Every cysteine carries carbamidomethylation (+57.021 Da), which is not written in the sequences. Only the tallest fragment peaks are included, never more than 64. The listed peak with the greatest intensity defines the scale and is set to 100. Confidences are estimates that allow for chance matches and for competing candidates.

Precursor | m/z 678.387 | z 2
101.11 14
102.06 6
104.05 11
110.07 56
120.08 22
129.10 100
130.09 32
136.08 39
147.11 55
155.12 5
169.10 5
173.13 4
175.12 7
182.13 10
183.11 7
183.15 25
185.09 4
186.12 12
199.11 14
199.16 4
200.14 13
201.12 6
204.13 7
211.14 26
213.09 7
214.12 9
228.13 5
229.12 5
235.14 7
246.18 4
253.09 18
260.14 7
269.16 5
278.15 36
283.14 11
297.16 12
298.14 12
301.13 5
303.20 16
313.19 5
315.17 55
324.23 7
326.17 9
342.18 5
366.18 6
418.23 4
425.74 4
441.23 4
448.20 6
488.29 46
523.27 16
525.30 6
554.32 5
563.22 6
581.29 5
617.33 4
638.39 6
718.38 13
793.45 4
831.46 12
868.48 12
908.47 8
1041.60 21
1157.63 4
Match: KADPIITEPIMK
Estimated confidence: 99%
Lower-ranked matches: none in contention
Modified residues: none
Molecular formula: C61H106N14O18S
Calculated mass: 1354.7530 Da
Explained intensity: 64%
Cleavages seen: 8 of 11
Measured neutral mass: 1354.759 Da
Interpreted peaks: 147.11 (y1), 278.15 (y2), 488.29 (y4), 617.33 (y5), 718.38 (y6), 831.46 (y7), 1041.60 (y9), 200.14 (b2), 315.17 (b3), 525.30 (b5), 638.39 (b6), 868.48 (b8), 129.10 (y1-18), 130.09 (y1-17), 260.14 (y2-18), 182.13 (b2-18), 183.11 (b2-17), 297.16 (b3-18), 298.14 (b3-17), 425.74 (b8-18^2), 101.11 (a1), 183.15 (int. PI-28), 185.09 (int. DP-28), 211.14 (int. PI), 213.09 (int. DP), 324.23 (int. PII), 326.17 (int. DPI), 342.18 (int. PIM), 441.23 (int. ITEP), 554.32 (int. PIITE), 102.06 (imm. E), 104.05 (imm. M)

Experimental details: Digested with trypsin. Fragment spectra were generated by HCD and measured on Q Exactive.